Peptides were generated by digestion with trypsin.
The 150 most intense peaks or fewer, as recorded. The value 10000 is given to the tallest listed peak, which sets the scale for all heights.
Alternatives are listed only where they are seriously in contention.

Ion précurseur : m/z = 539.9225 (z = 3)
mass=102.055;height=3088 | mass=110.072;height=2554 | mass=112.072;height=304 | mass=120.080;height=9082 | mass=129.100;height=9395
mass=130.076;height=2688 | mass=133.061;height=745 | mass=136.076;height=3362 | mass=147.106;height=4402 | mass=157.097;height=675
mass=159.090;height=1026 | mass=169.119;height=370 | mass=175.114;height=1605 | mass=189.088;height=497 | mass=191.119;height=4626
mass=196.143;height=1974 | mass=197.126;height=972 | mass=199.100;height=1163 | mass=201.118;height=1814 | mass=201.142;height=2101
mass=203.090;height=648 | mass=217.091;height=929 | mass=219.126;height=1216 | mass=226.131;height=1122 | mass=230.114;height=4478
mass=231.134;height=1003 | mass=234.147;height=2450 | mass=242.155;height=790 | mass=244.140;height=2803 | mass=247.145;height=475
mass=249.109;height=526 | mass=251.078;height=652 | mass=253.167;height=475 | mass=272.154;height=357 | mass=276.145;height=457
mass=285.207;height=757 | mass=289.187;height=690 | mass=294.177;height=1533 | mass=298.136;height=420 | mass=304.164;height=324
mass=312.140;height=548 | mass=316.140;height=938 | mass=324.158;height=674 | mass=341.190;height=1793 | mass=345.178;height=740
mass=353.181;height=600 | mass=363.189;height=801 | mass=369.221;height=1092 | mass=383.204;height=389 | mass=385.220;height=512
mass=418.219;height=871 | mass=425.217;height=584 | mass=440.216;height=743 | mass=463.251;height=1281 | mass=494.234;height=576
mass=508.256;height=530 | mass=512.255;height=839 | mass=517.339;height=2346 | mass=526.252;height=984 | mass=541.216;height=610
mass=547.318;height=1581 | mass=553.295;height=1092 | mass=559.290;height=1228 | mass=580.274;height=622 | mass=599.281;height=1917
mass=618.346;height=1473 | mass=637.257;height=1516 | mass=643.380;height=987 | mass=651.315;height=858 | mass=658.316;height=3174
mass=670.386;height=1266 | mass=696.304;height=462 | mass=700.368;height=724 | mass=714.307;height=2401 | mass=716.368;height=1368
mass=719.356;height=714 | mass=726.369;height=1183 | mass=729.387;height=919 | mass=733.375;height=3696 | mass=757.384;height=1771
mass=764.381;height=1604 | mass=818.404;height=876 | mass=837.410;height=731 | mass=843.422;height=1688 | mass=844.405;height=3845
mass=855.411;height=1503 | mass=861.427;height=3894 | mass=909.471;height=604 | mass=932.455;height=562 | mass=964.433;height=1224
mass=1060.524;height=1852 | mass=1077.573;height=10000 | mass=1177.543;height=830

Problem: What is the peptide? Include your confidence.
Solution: {"LRDSGEVFDSSYSR": "confident"}

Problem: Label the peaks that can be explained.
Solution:
m/z 425.217: y3
m/z 599.281: y5
m/z 714.307: y6
m/z 385.220: b3
m/z 658.316: b6
m/z 757.384: b7
m/z 244.140: y2-H2O
m/z 494.234: y4-H2O
m/z 696.304: y6-H2O
m/z 253.167: b2-NH3
m/z 729.387: a7
m/z 102.055: immonium E
m/z 120.080: immonium F
m/z 136.076: immonium Y

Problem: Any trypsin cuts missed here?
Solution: 1 skipped, after R2.

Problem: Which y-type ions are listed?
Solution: y3, y5 and y6.

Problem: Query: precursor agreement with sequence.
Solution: Using the theoretical m/z of 539.9216, one obtains an error of +1.6 ppm.

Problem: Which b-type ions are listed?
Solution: b3, b6 and b7.